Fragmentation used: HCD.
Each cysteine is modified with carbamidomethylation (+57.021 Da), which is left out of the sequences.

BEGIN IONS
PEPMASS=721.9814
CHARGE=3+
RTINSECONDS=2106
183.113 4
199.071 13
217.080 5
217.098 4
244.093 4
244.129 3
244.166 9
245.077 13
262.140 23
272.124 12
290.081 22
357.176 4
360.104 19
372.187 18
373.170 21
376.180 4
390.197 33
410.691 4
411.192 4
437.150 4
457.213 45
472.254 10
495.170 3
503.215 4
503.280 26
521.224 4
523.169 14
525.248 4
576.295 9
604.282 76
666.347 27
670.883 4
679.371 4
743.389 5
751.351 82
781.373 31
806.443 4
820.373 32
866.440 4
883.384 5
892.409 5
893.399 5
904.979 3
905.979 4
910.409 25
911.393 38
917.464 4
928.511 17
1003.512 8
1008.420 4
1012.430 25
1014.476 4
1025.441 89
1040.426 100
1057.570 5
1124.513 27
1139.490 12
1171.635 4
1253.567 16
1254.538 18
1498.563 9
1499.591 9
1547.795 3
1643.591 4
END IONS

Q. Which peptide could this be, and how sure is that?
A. RGNEFFCEVDEDYIQDK, probability 0.99

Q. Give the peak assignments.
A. 217.080 = int. DE-CO | 244.093 = int. NE | 244.129 = y2-H2O | 245.077 = int. DE | 262.140 = y2 | 290.081 = int. CE | 357.176 = int. IQD | 360.104 = int. DED | 372.187 = y3-H2O | 373.170 = y3-NH3 | 376.180 = b6(2+) | 390.197 = y3 | 437.150 = int. FCE | 457.213 = b4 | 503.280 = y4 | 521.224 = int. EDYI | 523.169 = int. DEDY | 604.282 = b5 | 666.347 = y5 | 751.351 = b6 | 781.373 = y6 | 883.384 = a7 | 892.409 = y7-H2O | 893.399 = y7-NH3 | 910.409 = y7 | 911.393 = b7 | 1008.420 = y8-NH3 | 1012.430 = a8 | 1025.441 = y8 | 1040.426 = b8 | 1124.513 = y9 | 1139.490 = b9 | 1253.567 = y10 | 1254.538 = b10

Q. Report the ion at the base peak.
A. The peak at m/z 1040.426 is the ion b8, which here means the first 8 residues (RGNEFFCE), charge 1+.

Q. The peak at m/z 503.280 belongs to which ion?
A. That's y4 at m/z 503.280, in other words the last 4 residues (IQDK), charge 1+.